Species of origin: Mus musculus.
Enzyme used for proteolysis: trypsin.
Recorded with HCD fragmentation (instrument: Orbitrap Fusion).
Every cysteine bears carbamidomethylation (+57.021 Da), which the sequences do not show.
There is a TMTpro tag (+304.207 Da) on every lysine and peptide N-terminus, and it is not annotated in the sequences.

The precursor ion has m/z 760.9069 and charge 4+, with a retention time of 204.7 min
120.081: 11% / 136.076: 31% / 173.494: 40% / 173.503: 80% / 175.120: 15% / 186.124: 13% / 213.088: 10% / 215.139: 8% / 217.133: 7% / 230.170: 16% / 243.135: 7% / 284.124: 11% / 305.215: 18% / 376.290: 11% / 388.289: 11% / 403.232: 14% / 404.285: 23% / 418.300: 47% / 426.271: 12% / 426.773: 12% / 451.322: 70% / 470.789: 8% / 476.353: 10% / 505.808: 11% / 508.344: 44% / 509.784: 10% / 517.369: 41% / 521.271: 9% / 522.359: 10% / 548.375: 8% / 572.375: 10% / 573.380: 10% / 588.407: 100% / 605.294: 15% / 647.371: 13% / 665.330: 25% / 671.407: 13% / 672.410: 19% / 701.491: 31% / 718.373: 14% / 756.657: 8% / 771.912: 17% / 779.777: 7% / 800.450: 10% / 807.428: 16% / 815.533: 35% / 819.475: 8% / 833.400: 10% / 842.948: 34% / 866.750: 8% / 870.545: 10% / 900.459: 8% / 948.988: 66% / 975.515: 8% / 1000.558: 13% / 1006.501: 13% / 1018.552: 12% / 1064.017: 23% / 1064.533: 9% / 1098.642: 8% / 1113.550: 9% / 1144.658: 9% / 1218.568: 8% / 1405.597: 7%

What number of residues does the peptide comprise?
The peptide has 22 residues.

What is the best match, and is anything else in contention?
VIAINVDDPDAANYKDISDVER
How sure: 99%

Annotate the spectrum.
136.076 Y immonium, 175.120 y1, 213.088 internal-DP, 284.124 internal-PDA, 305.215 cleaved tag, 376.290 a1, 403.232 y3, 404.285 b1, 517.369 b2, 588.407 b3, 605.294 y5, 701.491 b4, 718.373 y6, 756.657 precursor-NH3^4+, 771.912 y10^2+, 807.428 y11^2+, 815.533 b5, 833.400 y7, 842.948 y12^2+, 900.459 y13^2+, 948.988 y14^2+, 1006.501 y15^2+, 1064.017 y16^2+, 1113.550 y17^2+, 1144.658 b8

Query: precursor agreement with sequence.
The theoretical m/z is 760.9075, which gives an error of -0.8 ppm.

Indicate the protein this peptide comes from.
Inorganic pyrophosphatase (Ppa1, Q9D819), residues 156 to 177.